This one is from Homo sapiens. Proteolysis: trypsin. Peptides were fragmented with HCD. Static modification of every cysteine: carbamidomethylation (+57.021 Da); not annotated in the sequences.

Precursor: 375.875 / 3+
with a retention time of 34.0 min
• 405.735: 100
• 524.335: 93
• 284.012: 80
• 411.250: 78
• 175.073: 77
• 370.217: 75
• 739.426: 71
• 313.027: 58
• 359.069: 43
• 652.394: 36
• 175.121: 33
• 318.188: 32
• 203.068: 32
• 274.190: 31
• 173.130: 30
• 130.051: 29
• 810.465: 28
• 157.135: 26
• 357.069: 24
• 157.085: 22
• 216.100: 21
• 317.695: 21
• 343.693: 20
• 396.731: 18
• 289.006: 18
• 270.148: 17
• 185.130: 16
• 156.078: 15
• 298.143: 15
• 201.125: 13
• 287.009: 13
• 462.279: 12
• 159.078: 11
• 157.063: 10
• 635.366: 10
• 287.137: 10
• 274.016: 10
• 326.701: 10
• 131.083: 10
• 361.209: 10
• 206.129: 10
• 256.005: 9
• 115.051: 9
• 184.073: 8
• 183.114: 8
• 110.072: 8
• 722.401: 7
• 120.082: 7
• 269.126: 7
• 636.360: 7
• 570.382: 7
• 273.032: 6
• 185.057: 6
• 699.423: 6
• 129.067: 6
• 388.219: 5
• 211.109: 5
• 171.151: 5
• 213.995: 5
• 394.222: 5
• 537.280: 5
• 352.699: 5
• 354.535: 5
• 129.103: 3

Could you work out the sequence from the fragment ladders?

From precursor m/z 375.875 and charge 3+, the neutral mass comes to 1124.603 Da.

y series, read from the C-terminus, starting from water plus a proton (19.018):
y1 175.121: +156.103 = R
y2 274.190: +99.069 = V
y3 411.250: +137.060 = H
y4 524.335: +113.085 = L/I
y5 652.394: +128.059 = Q
y6 739.426: +87.032 = S
y7 810.465: +71.039 = A
Whole peptide (MH+) minus the last y ion: 315.15 = an unresolved gap

Partial sequence: [gap 315.15]ASQLHVR. Read L as L or I.

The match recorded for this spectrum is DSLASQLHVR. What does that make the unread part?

DSL accounts for the 315.15 gap (calc. 315.143).
Calculated mass 1124.594 Da; observed 1124.603 Da.

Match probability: 0.99
Explained peaks: 110.072 imm H, 131.083 internal-AS-CO, 157.135 internal-LA-CO, 159.078 internal-AS, 173.130 internal-SL-CO, 175.073 a2, 175.121 y1, 183.114 internal-SL-H2O, 185.057 b2-H2O, 185.130 internal-LA, 201.125 internal-SL, 203.068 b2, 206.129 y3^2+, 216.100 internal-SQ, 269.126 internal-ASQ-H2O, 274.190 y2, 287.137 internal-ASQ, 298.143 b3-H2O, 318.188 y5-NH3^2+, 326.701 y5^2+, 361.209 y6-H2O^2+, 370.217 y6^2+, 394.222 y3-NH3, 396.731 y7-H2O^2+, 405.735 y7^2+, 411.250 y3, 462.279 y8^2+, 524.335 y4, 635.366 y5-NH3, 652.394 y5, 722.401 y6-NH3, 739.426 y6, 810.465 y7